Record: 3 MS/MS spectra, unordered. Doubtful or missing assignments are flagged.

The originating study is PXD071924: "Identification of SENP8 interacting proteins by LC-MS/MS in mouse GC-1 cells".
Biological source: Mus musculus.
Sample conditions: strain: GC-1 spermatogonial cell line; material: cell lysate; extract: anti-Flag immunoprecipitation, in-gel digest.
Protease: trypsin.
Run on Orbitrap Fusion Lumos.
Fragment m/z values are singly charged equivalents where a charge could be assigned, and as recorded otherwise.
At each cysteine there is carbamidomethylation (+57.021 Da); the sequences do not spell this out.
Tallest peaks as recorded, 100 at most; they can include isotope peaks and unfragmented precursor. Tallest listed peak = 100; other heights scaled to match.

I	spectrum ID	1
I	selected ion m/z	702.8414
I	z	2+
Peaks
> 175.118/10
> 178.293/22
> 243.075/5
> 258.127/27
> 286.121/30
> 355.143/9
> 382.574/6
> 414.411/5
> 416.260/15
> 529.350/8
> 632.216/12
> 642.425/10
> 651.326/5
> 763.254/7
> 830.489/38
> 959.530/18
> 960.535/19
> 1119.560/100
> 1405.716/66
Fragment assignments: 175.118 y1, 416.260 y3, 642.425 y5, 830.489 y7, 959.530 y8, 1119.560 y9, 286.121 b2, 632.216 b5, 763.254 b6, 258.127 a2, 960.535 y8 isotope
Proposed sequence: [Delta:H(2)C(2)]-VCCEGMLIQLR - 0.90

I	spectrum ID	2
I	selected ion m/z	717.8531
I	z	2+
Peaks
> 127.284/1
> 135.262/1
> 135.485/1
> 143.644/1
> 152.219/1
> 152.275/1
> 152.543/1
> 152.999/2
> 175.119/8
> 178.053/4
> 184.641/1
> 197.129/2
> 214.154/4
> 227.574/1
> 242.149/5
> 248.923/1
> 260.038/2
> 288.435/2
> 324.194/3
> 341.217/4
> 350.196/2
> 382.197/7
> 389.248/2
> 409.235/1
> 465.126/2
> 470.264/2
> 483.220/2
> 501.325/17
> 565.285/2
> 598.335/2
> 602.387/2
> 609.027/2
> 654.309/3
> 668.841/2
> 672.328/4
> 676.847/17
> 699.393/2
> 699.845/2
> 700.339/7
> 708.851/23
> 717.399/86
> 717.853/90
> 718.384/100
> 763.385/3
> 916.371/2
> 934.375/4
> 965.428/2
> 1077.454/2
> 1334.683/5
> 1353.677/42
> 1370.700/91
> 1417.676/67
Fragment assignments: 175.119 y1, 501.325 y4, 763.385 y6, 382.197 y6++, 483.220 y8++, 242.149 b2, 341.217 b3, 470.264 b4, 672.328 b6, 934.375 b8, 350.196 y6-CH4SO++, 1077.454 y9-NH3, 324.194 b3-NH3, 654.309 b6-H2O, 916.371 b8-H2O, 214.154 a2, 708.851 precursor-H2O++, 717.853 precursor++, 465.126 internal-SDM[Oxidation]N[Deamidated]
Proposed sequence: QLVESDM[Oxidation]N[Deamidated]GLRR - 0.99

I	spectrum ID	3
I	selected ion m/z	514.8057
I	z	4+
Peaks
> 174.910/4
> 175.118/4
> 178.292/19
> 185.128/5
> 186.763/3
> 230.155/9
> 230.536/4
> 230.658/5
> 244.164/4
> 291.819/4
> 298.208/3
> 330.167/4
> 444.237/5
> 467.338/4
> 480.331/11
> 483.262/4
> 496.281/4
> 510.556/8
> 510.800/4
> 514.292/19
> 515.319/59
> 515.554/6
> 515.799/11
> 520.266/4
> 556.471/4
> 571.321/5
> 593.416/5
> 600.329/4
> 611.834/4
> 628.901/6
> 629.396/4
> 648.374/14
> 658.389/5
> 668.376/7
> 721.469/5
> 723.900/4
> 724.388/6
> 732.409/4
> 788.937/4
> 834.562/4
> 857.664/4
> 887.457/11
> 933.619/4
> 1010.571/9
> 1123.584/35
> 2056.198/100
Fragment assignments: 230.155 y3++, 887.457 y7, 444.237 y7++, 1123.584 y9, 611.834 y10++, 668.376 y11++, 732.409 y12++, 788.937 y13++, 480.331 b4, 593.416 b5, 721.469 b6, 834.562 b7, 933.619 b8, 628.901 b11++, 723.900 y12-NH3++, 175.118 b3-H2O++, 510.556 precursor-NH3++++, 2056.198 precursor, 230.658 y3++ isotope
Proposed sequence: RPLILQLVHVSPEDK[Formyl]RK - 0.75 / RPLILQLVHVSPEDKRK[Formyl] - 0.05